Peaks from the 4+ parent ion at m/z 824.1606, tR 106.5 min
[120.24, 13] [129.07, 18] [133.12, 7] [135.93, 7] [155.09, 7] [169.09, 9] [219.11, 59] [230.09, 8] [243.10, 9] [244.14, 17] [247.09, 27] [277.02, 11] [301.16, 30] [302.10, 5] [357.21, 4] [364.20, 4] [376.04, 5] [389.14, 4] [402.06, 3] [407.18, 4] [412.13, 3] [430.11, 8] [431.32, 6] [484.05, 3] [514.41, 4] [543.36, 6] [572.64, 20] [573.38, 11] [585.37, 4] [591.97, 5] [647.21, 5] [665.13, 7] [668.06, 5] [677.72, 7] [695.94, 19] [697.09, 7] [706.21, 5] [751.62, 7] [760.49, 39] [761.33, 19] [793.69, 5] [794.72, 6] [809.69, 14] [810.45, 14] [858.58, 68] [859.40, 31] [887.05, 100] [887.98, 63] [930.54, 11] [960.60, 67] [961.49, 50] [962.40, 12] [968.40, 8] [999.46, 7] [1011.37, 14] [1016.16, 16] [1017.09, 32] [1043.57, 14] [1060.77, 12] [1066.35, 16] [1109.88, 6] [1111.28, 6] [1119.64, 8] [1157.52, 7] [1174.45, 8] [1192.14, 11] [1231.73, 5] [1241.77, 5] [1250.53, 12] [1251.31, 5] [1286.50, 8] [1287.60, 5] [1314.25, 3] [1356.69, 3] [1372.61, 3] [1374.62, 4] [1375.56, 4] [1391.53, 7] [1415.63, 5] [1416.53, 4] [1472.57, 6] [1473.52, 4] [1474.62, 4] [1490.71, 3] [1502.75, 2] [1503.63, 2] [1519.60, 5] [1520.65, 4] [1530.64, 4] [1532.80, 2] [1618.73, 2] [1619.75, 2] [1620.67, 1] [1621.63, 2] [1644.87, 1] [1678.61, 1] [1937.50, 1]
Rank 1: VFEEYKDFSTQFGPVECLNTRLFLEGPK, almost certain
Modified residues: none
Molecular formula: C152H225N35O45S
Bond coverage: 16 of 27
Protein match: Pyruvate carboxylase (LOC108715122, A0A1L8GCZ4)
Protein positions: 1015-1042
Protein's organism: Xenopus laevis
Peak identities:
244.14  y2+
301.16  y3+
430.11  y4+
543.36  y5+
1174.45  y10+
695.94  y12++
1519.60  y13+
760.49  y13++
1618.73  y14+
809.69  y14++
858.58  y15++
572.64  y15+++
887.05  y16++
960.60  y17++
1192.14  y21++
930.54  y24+++
247.09  b2+
376.04  b3+
573.38  b9++
1374.62  b11+
129.07  y1-H2O+
412.13  y4-H2O+
1043.57  y9-NH3+
1157.52  y10-NH3+
1502.75  y13-NH3+
1356.69  b11-H2O+
219.11  a2+
1060.77  y9+ or b18++
1066.35  y19-H2O++ or y19-NH3++
120.24  F immonium
135.93  Y immonium
1375.56  b11+ isotope
1520.65  y13+ isotope

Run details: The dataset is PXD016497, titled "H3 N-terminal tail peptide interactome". The analysed material came from Xenopus laevis. Sample conditions: material: egg extract; extract: biotinylated H3.3 N-terminal tail peptide pull-down, streptavidin beads. Enzyme: trypsin. Mass spectrometer: Orbitrap Fusion. Fragmentation method: HCD. Expect fragment mass errors of up to 0.5 m/z.